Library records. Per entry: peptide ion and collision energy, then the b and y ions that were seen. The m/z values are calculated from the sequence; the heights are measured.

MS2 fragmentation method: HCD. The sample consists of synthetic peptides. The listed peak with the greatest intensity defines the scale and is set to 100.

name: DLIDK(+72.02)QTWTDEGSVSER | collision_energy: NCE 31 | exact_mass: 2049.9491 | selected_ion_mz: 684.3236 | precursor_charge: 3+
	175.1190;36 = y1
	229.1183;100 = b2
	245.6346;4 = y4++
	304.1616;4 = y2
	329.1763;14 = b5++
	391.1936;29 = y3
	490.2620;3 = y4
	577.2940;33 = y5
	583.2596;8 = y10++
	634.3155;61 = y6
	657.3454;44 = b5
	709.3277;14 = b11++
	763.3581;25 = y7
	785.4039;4 = b6
	878.3850;38 = y8
	911.9263;4 = y15++
	979.4327;34 = y9
	1072.5310;2 = b8
	1165.5120;5 = y10
	1266.5597;2 = y11

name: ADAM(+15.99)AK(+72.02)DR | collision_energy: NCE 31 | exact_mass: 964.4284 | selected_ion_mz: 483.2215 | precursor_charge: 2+
	175.1190;23 = y1
	187.0713;50 = b2
	258.1085;37 = b3
	281.1532;1 = y4++
	290.1459;27 = y2
	354.6709;22 = y5++
	390.1895;24 = y6++
	405.1439;11 = b4
	447.7029;2 = y7++
	476.1810;2 = b5
	490.2620;40 = y3
	561.2991;100 = y4
	676.2971;1 = b6
	708.3345;34 = y5
	779.3716;24 = y6
	791.3240;1 = b7
	894.3986;6 = y7

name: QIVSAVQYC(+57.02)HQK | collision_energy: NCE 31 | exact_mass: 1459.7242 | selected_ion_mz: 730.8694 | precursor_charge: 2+
	147.1128;100 = y1
	242.1499;13 = b2
	275.1714;22 = y2
	341.2183;12 = b3
	428.2504;32 = b4
	499.2875;7 = b5
	517.2478;2 = y8++
	572.2609;4 = y4
	657.8166;17 = b11++
	735.3243;16 = y5
	863.3829;11 = y6
	962.4512;27 = y7
	1033.4884;15 = y8
	1120.5204;28 = y9
	1219.5889;24 = y10

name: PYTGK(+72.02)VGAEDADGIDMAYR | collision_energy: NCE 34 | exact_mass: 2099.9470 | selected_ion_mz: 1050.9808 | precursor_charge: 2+
	175.1190;17 = y1
	261.1234;32 = b2
	338.1823;5 = y2
	362.1711;22 = b3
	409.2194;8 = y3
	419.1925;11 = b4
	540.2599;52 = y4
	619.3086;27 = b5
	655.2868;12 = y5
	718.3770;8 = b6
	768.3709;1 = y6
	775.3985;2 = b7
	825.3923;74 = y7
	846.4356;1 = b8
	940.4193;10 = y8
	1011.4564;44 = y9
	1090.5051;1 = b10
	1126.4834;19 = y10
	1255.5260;19 = y11
	1326.5631;17 = y12
	1383.5845;100 = y13
	1482.6530;52 = y14
	1682.7690;7 = y15
	1739.7905;14 = y16
	1840.8381;8 = y17